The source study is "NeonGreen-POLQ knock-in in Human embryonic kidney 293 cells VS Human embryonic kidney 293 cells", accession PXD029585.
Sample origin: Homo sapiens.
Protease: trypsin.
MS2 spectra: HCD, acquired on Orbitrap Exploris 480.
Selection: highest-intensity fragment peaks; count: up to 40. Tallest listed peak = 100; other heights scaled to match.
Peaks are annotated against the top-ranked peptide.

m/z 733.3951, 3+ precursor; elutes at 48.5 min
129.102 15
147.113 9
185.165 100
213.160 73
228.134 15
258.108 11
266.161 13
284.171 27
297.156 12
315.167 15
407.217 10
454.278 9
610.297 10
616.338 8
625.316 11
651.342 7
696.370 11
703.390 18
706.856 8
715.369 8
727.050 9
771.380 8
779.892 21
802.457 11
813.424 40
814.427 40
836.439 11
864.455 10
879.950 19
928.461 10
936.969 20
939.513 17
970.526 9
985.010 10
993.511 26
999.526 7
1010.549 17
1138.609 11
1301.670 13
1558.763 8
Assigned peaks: 147.113 is y1, 284.171 is y2, 703.390 is y6, 802.457 is y7, 939.513 is y8, 1010.549 is y9, 1138.609 is y10, 1301.670 is y11, 651.342 is y11++, 715.369 is y12++, 1558.763 is y13, 779.892 is y13++, 836.439 is y14++, 879.950 is y15++, 936.969 is y16++, 993.511 is y17++, 213.160 is b2, 129.102 is y1-H2O, 266.161 is y2-H2O, 706.856 is y12-NH3++, 771.380 is y13-NH3++, 928.461 is y16-NH3++, 985.010 is y17-NH3++, 185.165 is a2, 228.134 is internal LN, 258.108 is internal EQ, 297.156 is internal LNS-H2O, 315.167 is internal LNS
Match: IVLNSIEQYQAHVSGFKHK
Match probability: 99%
Molecular formula: C100H156N28O28 | Bonds covered: 14 of 18 | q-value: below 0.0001 | Neutral mass: 2197.163 Da